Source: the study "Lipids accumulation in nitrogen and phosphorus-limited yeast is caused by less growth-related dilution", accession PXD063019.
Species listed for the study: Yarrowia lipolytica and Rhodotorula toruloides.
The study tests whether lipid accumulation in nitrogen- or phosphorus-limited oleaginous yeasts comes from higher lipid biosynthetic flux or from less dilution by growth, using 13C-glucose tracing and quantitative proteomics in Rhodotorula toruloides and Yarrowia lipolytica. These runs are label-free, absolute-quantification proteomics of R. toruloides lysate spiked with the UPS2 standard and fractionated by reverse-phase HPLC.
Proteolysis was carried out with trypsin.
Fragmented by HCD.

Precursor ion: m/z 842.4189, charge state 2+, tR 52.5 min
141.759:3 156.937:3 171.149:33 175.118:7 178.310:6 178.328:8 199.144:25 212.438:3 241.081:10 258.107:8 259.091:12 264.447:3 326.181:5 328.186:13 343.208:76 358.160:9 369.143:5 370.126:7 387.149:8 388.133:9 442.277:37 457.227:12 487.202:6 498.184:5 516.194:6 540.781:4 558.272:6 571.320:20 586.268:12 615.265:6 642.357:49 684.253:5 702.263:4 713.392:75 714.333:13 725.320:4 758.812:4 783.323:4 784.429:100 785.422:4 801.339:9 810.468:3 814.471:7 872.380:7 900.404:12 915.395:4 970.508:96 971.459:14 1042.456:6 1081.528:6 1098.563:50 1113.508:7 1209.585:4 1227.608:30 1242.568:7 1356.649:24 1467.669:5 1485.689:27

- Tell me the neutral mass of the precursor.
  1682.823 Da, the result of (m/z minus 1.00728) times 2.

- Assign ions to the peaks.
  175.12 (y1 +R); 343.21 (y3 +PA); 442.28 (y4 +V); 571.32 (y5 +E); 642.36 (y6 +A); 713.39 (y7 +A); 784.43 (y8 +A); 970.51 (y9 +W); 1098.56 (y10 +Q); 1227.61 (y11 +E); 1356.65 (y12 +E); 1485.69 (y13 +E); 199.14 (b2 +VV); 328.19 (b3 +E); 457.23 (b4 +E); 586.27 (b5 +E); 714.33 (b6 +Q); 900.40 (b7 +W); 1113.51 (b10 +AAA); 1242.57 (b11 +E); 326.18 (y3-NH3); 1081.53 (y10-NH3); 540.78 (y10-H2O^2); 1209.59 (y11-H2O); 1467.67 (y13-H2O); 171.15 (a2); 558.27 (a5); 241.08 (internal EE-H2O); 258.11 (internal EQ); 259.09 (internal EE); 358.16 (internal VEE); 369.14 (internal EEQ-H2O); 370.13 (internal EEE-H2O); 387.15 (internal EEQ); 388.13 (internal EEE); 487.20 (internal VEEE); 516.19 (internal EEEQ)

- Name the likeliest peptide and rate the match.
  VVEEEQWAAAEVPAR
Confidence: confident

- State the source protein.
  Retrograde transporter (AAT19DRAFT_15239, A0A2T0A6M7, Rhodotorula toruloides), residues 816 to 830 (shared; other genes: 3).

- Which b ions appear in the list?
  b2, b3, b4, b5, b6, b7, b10 and b11.

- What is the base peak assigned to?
  Peak at m/z 784.429, assigned y8: the last 8 residues (AAAEVPAR), charge 1+.

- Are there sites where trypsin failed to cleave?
  Zero.